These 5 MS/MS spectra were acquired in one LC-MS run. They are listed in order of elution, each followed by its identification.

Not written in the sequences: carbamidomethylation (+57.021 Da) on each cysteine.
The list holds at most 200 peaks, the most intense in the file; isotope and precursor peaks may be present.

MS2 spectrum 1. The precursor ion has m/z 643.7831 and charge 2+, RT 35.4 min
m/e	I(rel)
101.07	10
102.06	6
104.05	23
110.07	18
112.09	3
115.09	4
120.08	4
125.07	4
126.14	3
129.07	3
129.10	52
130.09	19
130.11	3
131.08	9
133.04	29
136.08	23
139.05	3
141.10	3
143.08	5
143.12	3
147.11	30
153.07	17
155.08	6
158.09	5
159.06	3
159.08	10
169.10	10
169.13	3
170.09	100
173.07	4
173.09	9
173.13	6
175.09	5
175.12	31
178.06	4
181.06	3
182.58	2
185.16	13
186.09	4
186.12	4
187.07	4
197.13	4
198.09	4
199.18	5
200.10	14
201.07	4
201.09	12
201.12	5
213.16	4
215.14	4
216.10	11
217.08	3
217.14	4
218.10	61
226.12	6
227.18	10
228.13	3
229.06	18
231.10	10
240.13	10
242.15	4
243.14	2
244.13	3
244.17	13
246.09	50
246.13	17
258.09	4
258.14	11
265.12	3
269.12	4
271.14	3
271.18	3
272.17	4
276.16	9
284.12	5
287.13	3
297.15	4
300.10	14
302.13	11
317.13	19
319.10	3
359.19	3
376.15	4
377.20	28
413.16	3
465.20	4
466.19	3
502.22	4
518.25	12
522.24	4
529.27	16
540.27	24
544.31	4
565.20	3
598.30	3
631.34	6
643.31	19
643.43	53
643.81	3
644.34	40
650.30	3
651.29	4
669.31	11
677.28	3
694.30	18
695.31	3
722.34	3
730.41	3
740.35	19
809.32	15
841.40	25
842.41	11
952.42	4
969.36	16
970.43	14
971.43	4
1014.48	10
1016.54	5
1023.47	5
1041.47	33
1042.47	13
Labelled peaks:
ion	m/z
Imm-E	102.06
Imm-M	104.05
y(1)-H2O	129.10
y(1)-NH3	130.09
y(1)-H2O iso1	130.11
Imm-Y	136.08
y(1)	147.11
a(2)	218.10
b(2)-NH3	229.06
b(2)	246.09
y(2)-H2O	258.14
y(2)	276.16
internal AET-H2O	284.12
b(3)-NH3	300.10
internal AET	302.13
b(3)	317.13
y(3)-H2O	359.19
y(3)	377.20
internal TAEY	465.20
y(4)	540.27
y(5)-H2O	651.29
y(5)	669.31
y(6)-H2O	722.34
y(6)	740.35
y(7)	841.40
y(8)-H2O	952.42
y(8)	970.43
y(8) iso1	971.43
y(9)-H2O	1023.47
y(9)	1041.47
y(9) iso1	1042.47
Assignment: NMAETAEYTEK (confidence 99%)
Precursor mass error: +1.6 ppm
Apparently also in the isolation window: AAGASAQVLGQEGK, 2+, precursor 643.84. Ions: b(2) 143.08, b(3) 200.10, b(4) 271.14, y(5) 518.25, y(6) 631.34, y(7) 730.41, y(10) 1016.54

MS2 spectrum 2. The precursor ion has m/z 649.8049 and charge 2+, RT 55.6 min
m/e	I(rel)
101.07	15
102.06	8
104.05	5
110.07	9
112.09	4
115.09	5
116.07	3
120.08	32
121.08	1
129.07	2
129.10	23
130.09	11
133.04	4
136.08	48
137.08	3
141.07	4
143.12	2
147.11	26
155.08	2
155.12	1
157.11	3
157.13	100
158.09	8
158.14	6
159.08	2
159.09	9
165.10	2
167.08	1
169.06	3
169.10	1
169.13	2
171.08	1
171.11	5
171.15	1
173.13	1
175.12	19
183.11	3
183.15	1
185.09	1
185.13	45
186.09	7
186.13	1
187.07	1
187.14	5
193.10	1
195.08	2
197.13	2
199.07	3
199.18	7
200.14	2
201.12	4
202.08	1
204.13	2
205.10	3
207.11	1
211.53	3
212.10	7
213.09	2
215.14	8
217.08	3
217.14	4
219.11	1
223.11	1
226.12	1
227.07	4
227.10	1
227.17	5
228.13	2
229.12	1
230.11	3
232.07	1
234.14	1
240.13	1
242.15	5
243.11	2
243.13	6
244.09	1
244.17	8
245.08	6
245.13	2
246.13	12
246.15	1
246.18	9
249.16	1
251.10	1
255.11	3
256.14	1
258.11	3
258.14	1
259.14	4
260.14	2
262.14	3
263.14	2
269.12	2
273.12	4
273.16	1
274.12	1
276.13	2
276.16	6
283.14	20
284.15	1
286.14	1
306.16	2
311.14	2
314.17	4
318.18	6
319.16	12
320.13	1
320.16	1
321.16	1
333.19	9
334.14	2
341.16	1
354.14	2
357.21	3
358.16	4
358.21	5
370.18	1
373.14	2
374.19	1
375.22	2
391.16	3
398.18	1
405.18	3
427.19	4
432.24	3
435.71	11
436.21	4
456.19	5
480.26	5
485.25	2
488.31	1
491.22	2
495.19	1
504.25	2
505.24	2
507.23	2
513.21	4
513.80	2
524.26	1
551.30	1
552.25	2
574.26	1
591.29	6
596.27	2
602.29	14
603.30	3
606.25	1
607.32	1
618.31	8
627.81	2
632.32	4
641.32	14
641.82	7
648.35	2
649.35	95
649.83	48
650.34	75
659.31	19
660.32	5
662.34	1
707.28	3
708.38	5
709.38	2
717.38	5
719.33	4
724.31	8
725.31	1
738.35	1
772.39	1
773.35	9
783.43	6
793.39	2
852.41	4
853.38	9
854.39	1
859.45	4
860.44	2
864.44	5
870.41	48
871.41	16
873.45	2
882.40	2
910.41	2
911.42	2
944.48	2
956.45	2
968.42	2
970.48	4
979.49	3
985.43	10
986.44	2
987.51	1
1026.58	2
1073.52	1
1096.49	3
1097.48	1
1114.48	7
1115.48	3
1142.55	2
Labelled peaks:
ion	m/z
Imm-E	102.06
y(1)-H2O	129.10
y(1)-NH3	130.09
y(1)	147.11
internal GP	155.08
a(2)	157.13
a(2) iso1	158.14
Imm-W	159.09
internal DP-CO	185.09
b(2)	185.13
b(2) iso1	186.13
internal PN	212.10
internal DP	213.09
internal LE-CO	215.14
internal ED-CO	217.08
internal ED-H2O	227.07
internal LE	243.13
internal ED	245.08
y(2)	262.14
internal PNG	269.12
b(3)	314.17
y(3)	319.16
y(3) iso1	320.16
y(6)-H2O²⁺	321.16
internal GPW	341.16
internal LED	358.16
y(8)-NH3²⁺	427.19
y(8)²⁺	435.71
y(8)²⁺ iso1	436.21
internal PWGD	456.19
y(4)	505.24
internal PNGPW	552.25
y(5)	602.29
y(6)	659.31
y(6) iso1	660.32
y(7)	773.35
y(8)-H2O	852.41
y(8)-NH3	853.38
y(8)-NH3 iso1	854.39
y(8)	870.41
y(8) iso1	871.41
y(9)-NH3	968.42
y(9)	985.43
y(9) iso1	986.44
y(10)	1114.48
y(10) iso1	1115.48
Assignment: ALEDPNGPWGDK (confidence 99%)
Precursor mass error: +1.1 ppm

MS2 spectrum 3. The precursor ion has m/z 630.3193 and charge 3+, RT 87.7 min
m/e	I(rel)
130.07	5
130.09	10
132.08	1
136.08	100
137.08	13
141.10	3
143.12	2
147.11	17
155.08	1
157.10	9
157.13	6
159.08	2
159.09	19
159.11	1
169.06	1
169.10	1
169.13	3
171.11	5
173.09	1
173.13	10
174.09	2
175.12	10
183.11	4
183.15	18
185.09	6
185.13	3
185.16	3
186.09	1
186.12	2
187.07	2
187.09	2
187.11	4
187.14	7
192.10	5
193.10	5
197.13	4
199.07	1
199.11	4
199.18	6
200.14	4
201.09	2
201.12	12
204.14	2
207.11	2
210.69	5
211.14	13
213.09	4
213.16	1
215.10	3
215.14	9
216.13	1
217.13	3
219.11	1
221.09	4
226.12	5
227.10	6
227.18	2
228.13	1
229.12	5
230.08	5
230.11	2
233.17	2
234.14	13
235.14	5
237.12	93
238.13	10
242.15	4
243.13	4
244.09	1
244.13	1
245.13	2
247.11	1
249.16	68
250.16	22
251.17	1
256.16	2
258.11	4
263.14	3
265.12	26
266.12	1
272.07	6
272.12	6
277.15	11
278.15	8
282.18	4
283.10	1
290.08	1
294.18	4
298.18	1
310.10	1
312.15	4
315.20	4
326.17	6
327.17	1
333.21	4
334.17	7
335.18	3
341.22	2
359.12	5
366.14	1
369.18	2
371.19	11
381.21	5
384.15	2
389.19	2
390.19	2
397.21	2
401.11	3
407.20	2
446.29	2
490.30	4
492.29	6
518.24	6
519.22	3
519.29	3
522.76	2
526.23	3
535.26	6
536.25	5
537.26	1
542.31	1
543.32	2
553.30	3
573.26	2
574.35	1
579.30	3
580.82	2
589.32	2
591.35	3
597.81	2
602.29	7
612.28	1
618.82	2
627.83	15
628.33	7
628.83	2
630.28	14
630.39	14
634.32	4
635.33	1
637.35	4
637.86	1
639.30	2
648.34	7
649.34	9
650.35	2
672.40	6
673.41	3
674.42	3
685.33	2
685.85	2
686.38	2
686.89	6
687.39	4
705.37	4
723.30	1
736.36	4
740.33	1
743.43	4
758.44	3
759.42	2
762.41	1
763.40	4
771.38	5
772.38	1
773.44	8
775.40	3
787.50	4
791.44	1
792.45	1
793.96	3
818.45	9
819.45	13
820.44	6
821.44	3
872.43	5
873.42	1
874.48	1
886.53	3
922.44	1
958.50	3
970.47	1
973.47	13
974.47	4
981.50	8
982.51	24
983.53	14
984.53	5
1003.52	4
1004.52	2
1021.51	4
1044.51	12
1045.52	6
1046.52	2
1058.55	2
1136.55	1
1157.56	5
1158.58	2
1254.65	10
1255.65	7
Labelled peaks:
ion	m/z
y(1)-NH3	130.09
Imm-Y	136.08
Imm-Y iso1	137.08
y(1)	147.11
Imm-W	159.09
y(2)-H2O	216.13
y(2)	234.14
a(2)	237.12
a(2) iso1	238.13
b(2)-H2O	247.11
internal VGV	256.16
b(2)	265.12
b(2) iso1	266.12
internal GVD	272.12
internal PLA	282.18
internal VDP	312.15
y(3)-H2O	315.20
internal DPL	326.17
y(3)	333.21
internal GVDP	369.18
internal VGVD	371.19
internal DPLA	397.21
y(4)	519.29
y(9)²⁺	522.76
y(10)²⁺	579.30
y(11)-H2O²⁺	618.82
y(11)²⁺	627.83
y(11)²⁺ iso1	628.33
y(11)²⁺ iso2	628.83
y(5)	634.32
y(12)²⁺	685.33
y(14)²⁺	763.40
y(6)	771.38
y(6) iso1	772.38
y(7)	872.43
y(7) iso1	873.42
y(8)	973.47
y(8) iso1	974.47
y(9)	1044.51
y(9) iso1	1045.52
y(9) iso2	1046.52
y(11)	1254.65
y(11) iso1	1255.65
Assignment: TYVGVDPLATTHDWVSK (confidence 99%)
Precursor mass error: -0.3 ppm

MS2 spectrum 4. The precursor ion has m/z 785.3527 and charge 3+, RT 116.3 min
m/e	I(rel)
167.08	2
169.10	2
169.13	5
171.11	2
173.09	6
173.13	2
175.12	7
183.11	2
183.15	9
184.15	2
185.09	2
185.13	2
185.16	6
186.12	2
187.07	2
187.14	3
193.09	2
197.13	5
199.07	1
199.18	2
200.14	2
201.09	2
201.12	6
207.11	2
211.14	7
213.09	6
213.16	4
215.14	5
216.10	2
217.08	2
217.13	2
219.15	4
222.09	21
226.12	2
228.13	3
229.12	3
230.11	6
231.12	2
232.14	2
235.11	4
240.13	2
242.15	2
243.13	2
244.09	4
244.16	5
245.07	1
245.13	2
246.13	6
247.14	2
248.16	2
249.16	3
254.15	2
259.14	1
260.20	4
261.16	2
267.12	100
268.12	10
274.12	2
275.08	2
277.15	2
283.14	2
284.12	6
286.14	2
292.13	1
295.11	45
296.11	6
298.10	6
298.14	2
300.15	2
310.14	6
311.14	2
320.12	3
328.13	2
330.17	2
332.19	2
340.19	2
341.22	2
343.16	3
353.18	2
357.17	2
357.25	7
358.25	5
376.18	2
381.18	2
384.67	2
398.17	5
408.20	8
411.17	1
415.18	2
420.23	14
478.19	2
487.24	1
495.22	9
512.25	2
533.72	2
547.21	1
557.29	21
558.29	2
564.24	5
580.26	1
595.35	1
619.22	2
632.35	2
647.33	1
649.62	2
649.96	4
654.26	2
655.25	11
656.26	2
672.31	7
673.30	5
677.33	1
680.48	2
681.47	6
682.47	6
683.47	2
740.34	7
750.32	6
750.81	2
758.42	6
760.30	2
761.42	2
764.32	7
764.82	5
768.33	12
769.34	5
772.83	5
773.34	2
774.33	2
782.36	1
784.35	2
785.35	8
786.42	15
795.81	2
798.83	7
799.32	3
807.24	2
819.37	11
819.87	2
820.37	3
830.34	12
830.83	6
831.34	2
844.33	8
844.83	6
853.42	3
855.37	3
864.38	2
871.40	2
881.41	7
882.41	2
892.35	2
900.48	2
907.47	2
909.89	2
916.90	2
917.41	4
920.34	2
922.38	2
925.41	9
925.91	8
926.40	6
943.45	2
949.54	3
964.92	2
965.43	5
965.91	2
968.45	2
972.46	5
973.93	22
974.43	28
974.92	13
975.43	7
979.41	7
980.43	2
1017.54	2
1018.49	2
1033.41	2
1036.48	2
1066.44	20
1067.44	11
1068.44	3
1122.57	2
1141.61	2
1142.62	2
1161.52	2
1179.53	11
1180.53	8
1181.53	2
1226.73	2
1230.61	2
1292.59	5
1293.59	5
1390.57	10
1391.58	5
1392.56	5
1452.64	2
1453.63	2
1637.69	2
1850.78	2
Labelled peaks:
ion	m/z
internal LS-CO	173.13
internal LS-H2O	183.11
internal LP-CO	183.15
internal LP-CO iso1	184.15
internal PD-CO	185.09
internal DA	187.07
internal LS	201.12
internal LP	211.14
internal PD	213.09
internal CL-CO	246.13
internal YL-CO	249.16
y(2)	260.20
a(2)	267.12
a(2) iso1	268.12
internal CL	274.12
internal NC	275.08
internal YL	277.15
internal PDA	284.12
b(2)	295.11
b(2) iso1	296.11
internal HC	298.10
internal PPD	310.14
internal PPDA	381.18
internal PDAN	398.17
b(3)	408.20
y(3)	420.23
b(4)-H2O	487.24
internal PPDAN	495.22
y(8)²⁺	533.72
y(4)	557.29
y(4) iso1	558.29
y(16)³⁺	649.62
internal PPDANC	655.25
internal PPDANC iso1	656.26
y(5)	672.31
y(5) iso1	673.30
precursor³⁺	785.35
y(6)	819.37
y(6) iso1	820.37
y(15)-NH3²⁺	916.90
y(15)²⁺	925.41
y(15)²⁺ iso1	925.91
y(15)²⁺ iso2	926.40
y(16)-H2O²⁺	964.92
y(16)-NH3²⁺	965.43
y(16)²⁺	973.93
y(16)²⁺ iso1	974.43
y(16)²⁺ iso2	974.92
y(16)²⁺ iso3	975.43
y(7)	979.41
y(8)	1066.44
y(9)-H2O	1161.52
y(9)	1179.53
y(9) iso1	1180.53
y(9) iso2	1181.53
y(10)	1292.59
y(10) iso1	1293.59
y(11)	1452.64
y(11) iso1	1453.63
Assignment: MYLPPDANCLLSCFDHCIK (confidence 99%)
Precursor mass error: -0.0 ppm

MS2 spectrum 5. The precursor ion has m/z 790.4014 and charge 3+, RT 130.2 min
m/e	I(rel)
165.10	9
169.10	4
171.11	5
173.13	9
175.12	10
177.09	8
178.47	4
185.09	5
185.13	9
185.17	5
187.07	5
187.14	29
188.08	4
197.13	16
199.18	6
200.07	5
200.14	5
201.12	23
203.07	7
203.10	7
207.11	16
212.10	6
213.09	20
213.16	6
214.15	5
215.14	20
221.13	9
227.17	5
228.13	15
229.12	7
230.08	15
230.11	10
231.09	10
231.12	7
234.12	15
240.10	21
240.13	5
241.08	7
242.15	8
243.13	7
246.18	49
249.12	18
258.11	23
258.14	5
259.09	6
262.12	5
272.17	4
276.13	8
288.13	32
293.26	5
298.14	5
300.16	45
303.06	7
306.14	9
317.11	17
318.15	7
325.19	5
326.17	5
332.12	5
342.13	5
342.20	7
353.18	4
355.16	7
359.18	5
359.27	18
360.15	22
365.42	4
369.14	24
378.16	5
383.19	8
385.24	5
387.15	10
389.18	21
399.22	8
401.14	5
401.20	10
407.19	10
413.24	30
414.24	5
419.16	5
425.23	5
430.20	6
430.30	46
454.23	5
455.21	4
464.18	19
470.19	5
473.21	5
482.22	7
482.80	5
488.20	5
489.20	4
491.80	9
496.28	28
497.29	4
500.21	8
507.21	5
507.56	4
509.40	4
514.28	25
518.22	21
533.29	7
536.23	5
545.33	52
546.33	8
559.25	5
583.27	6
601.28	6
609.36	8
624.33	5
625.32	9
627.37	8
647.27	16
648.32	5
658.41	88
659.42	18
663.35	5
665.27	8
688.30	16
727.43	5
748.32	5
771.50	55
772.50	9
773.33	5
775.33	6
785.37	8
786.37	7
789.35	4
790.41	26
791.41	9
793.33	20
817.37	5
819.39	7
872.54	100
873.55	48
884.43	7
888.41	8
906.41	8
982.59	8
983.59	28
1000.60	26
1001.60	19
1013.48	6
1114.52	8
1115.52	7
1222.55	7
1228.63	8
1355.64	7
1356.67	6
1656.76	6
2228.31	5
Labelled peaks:
ion	m/z
internal LS-CO	173.13
internal AI	185.13
internal IV-CO	185.17
internal DA	187.07
internal TL-CO	187.14
internal TL-H2O	197.13
internal LI-CO	199.18
internal LS	201.12
internal SD	203.07
internal QT-H2O	212.10
internal IV	213.16
internal QL-CO	214.15
internal TL	215.14
internal FT-CO	221.13
internal LI	227.17
internal ID	229.12
internal DN	230.08
internal QT	230.11
internal NF-CO	234.12
internal EQ-H2O	240.10
internal EE-H2O	241.08
internal QL	242.15
y(2)	246.18
internal FT	249.12
internal EQ	258.11
internal EE	259.09
internal NF	262.12
internal FQ	276.13
b(3)-H2O	288.13
internal IDA	300.16
b(3)	306.14
internal SDN	317.11
internal LID	342.20
y(3)	359.27
internal EEQ-H2O	369.14
internal EEQ	387.15
b(4)-H2O	389.18
internal DAIV	399.22
b(4)	407.19
internal LIDA	413.24
internal LIDA iso1	414.24
y(4)	430.30
internal SDNF	464.18
internal TEEQ	488.20
y(9)-H2O²⁺	491.80
internal FTEE	507.21
b(5)-H2O	518.22
b(5)	536.23
y(5)	545.33
y(5) iso1	546.33
b(6)-H2O	647.27
y(6)	658.41
y(6) iso1	659.42
b(6)	665.27
y(7)	771.50
y(7) iso1	772.50
b(7)-H2O	775.33
b(7)	793.33
y(8)	872.54
y(8) iso1	873.55
b(8)-H2O	888.41
b(8)	906.41
y(9)-H2O	982.59
y(9)	1000.60
y(9) iso1	1001.60
Assignment: ASFTEEQLSDNFQTLIDAIVK (confidence 99%)
Precursor mass error: +1.1 ppm

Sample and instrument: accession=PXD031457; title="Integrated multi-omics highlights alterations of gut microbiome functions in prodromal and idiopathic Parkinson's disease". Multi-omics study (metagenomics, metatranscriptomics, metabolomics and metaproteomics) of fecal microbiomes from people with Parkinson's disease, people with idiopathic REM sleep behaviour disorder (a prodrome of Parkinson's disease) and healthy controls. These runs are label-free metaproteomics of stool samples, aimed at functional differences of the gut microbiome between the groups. The digestion used trypsin. Instrument used: Q Exactive HF.